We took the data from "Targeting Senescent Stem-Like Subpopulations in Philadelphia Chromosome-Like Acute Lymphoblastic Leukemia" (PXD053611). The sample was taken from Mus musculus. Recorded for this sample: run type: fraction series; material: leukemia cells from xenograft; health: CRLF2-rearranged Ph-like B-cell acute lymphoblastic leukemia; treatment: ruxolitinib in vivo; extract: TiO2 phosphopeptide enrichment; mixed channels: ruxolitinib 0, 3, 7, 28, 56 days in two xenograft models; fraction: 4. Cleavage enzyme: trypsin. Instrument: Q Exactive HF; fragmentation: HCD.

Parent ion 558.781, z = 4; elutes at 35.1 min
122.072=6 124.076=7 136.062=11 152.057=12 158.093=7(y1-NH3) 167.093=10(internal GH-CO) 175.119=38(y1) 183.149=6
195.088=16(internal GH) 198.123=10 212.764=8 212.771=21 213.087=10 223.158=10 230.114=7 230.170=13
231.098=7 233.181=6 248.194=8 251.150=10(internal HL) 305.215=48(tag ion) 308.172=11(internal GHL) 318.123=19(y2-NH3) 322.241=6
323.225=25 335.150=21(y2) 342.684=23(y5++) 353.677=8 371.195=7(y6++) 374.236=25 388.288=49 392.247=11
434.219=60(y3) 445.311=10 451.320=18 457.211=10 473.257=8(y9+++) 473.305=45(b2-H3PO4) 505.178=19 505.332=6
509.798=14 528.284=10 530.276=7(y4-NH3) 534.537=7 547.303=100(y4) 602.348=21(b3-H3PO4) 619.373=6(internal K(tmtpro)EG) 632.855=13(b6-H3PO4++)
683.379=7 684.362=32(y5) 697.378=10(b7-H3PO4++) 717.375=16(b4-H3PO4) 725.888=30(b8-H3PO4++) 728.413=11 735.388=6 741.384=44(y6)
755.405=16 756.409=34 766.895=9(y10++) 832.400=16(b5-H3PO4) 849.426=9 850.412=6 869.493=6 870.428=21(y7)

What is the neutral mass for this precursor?
2231.095 Da, calculated as (m/z − 1.00728) × 4.

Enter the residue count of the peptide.
13 residues.

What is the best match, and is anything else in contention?
(tmtpro)-S(ph)VEDDK(tmtpro)EGHLVC(cam)R (confident)

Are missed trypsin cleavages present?
Missed sites: 1, after K6.

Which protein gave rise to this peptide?
Dual specificity protein kinase CLK3 (Clk3, O35492), residues 135 to 147.